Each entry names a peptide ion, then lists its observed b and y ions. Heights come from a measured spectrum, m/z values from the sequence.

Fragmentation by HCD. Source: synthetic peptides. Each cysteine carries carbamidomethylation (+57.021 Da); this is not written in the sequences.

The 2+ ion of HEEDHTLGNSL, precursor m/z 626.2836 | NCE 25
110.071 18 imm. H
219.134 18 y2
267.109 18 b2
375.146 9 b6++
431.688 9 b7++
460.199 18 b8++
503.282 9 y5
517.220 82 b9++
560.736 100 b10++
648.237 18 b5
749.285 18 b6
862.369 27 b7
985.458 9 y9
1114.501 9 y10

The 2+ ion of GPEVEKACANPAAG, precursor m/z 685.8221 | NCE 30
147.076 7 y2
155.081 13 b2
218.114 4 y3
284.124 34 b3
315.166 85 y4
383.193 14 b4
429.209 6 y5
471.721 3 b9++
512.235 15 b5
528.743 57 b10++
577.269 44 b11++
612.788 22 b12++
640.330 7 b6
648.306 9 b13++
711.367 12 b7
859.409 6 y9
871.398 9 b8
942.435 20 b9
988.452 11 y10
1056.478 100 b10
1087.520 7 y11
1224.568 4 b12

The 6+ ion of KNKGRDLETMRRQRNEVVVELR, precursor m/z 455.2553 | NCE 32
175.119 47 y1
186.124 1 b3++
258.661 5 y4++
288.203 92 y2
417.246 100 y3
443.907 1 b11+++
471.262 2 b8++
495.940 2 b12+++
516.314 57 y4
521.786 13 b9++
562.318 2 y13+++
596.000 2 y14+++
615.382 10 y5
628.675 2 b15+++
671.689 3 b16+++
704.712 4 b17+++
714.451 4 y6
737.734 3 b18+++

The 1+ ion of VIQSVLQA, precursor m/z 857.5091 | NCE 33
213.160 65 b2
218.114 21 y2
331.198 17 y3
341.218 92 b3
428.250 100 b4
527.319 29 b5
640.403 8 b6

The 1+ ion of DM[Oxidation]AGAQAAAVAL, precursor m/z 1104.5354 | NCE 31
263.070 31 b2
334.107 40 b3
391.128 39 b4
462.165 85 b5
590.224 39 b6
661.261 100 b7
732.298 92 b8
803.335 95 b9
902.404 33 b10

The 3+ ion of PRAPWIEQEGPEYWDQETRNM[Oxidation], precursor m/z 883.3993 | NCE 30
166.053 22 y1
254.161 20 b2
280.096 14 y2
325.198 14 b3
425.732 9 b7++
436.197 19 y3
489.761 7 b8++
537.245 46 y4
548.230 11 y8++
554.283 12 b9++
582.793 12 b10++
608.330 50 b5
666.288 36 y5
695.841 38 b12++
721.414 71 b6
742.809 21 y11++
771.320 9 y12++
794.346 57 y6
850.457 59 b7
909.373 100 y7
927.926 16 b15++
978.516 28 b8
1095.452 76 y8
1107.558 58 b9
1164.580 71 b10
1258.516 31 y9
1390.675 25 b12
1484.611 11 y11
1541.633 11 y12
1553.738 13 b13

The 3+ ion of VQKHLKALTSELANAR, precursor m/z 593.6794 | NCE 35
175.119 29 y1
228.134 43 b2
246.156 9 y2
272.664 2 y5++
356.229 4 b3
360.199 26 y3
367.737 5 b6++
403.256 12 b7++
431.236 100 y4
459.798 12 b8++
493.288 5 b4
510.322 6 b9++
544.320 98 y5
553.838 4 b10++
587.333 11 y11++
606.372 16 b5
618.359 9 b11++
643.875 6 y12++
673.363 50 y6
674.901 3 b12++
712.404 25 y13++
734.467 6 b6
760.395 99 y7
767.441 4 b14++
776.452 16 y14++
805.504 7 b7
840.481 2 y15++
861.442 76 y8
918.588 5 b8
974.527 22 y9
1045.564 32 y10
1173.659 24 y11
1286.743 12 y12

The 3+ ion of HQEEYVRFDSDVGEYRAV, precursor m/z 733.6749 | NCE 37
118.086 8 y1
189.123 8 y2
266.125 69 b2
345.224 8 y3
395.167 8 b3
508.288 88 y4
524.210 12 b4
602.773 8 b9++
637.330 4 y5
687.273 15 b5
694.352 50 y6
703.802 19 b11++
707.341 8 y12++
756.876 8 y13++
781.847 4 b13++
786.342 8 b6
793.420 100 y7
838.407 23 y14++
846.368 4 b14++
902.929 31 y15++
908.447 12 y8
967.450 73 y16++
995.479 50 y9
1031.479 77 y17++
1110.506 15 y10
1257.575 19 y11

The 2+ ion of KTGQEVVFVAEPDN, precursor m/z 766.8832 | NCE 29
133.061 3 y1
248.088 10 y2
345.140 100 y3
474.183 4 y4
494.777 1 b9++
544.273 2 b5
545.220 1 y5
643.341 5 b6
644.289 1 y6
742.409 9 b7
791.357 1 y7
889.478 7 b8
988.546 9 b9
1059.583 6 b10
1188.626 19 b11

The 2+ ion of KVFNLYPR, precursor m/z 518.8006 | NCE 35
175.119 5 y1
228.171 6 b2
272.172 13 y2
375.239 1 b3
435.235 11 y3
548.319 12 y4
662.362 24 y5
809.430 100 y6
908.499 42 y7

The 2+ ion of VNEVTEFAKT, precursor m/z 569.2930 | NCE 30
120.066 68 y1
214.119 79 b2
248.160 23 y2
319.198 9 y3
343.161 68 b3
398.216 4 y7++
442.230 6 b4
466.266 16 y4
519.759 6 y9++
595.309 15 y5
696.356 100 y6
795.425 55 y7
924.467 65 y8
1038.510 40 y9

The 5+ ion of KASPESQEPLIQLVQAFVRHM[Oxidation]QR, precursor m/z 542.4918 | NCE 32
175.119 11 y1
200.139 6 b2
257.137 4 b5++
287.171 19 b3
300.653 4 b6++
364.682 2 b7++
384.224 12 b4
421.724 3 y6++
429.204 9 b8++
429.896 6 y10+++
477.730 7 b9++
495.259 14 y7++
513.267 38 b5
530.777 34 y8++
534.272 6 b10++
547.972 3 y13+++
594.806 100 y9++
600.299 16 b6
618.017 52 y15+++
644.341 46 y10++
654.843 3 b12++
700.883 55 y11++
728.357 27 b7
764.912 70 y12++
821.454 46 y13++
857.400 15 b8
877.996 13 y14++
926.522 9 y15++
1067.537 7 b10
1180.621 2 b11

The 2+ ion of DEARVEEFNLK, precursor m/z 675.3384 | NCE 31
147.113 88 y1
245.077 15 b2
260.197 45 y2
374.240 17 y3
415.188 4 b7++
472.215 4 b4
488.722 6 b8++
521.308 22 y4
545.744 8 b9++
553.304 77 y9++
602.286 4 b10++
617.825 56 y10++
650.351 10 y5
700.326 16 b6
779.393 6 y6
829.369 54 b7
878.462 11 y7
976.437 46 b8
1090.480 100 b9
1203.564 36 b10

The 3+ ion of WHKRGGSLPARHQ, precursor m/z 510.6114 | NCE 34
147.076 11 y1
284.135 9 y2
304.667 52 y5++
324.146 24 b2
361.209 3 y6++
405.212 5 b7++
440.236 5 y3
461.754 12 b8++
510.280 2 b9++
511.274 65 y4
539.797 13 y10++
603.844 72 y11++
608.326 100 y5
623.849 8 b11++
672.374 64 y12++
692.379 7 b12++
809.417 3 b7
922.501 12 b8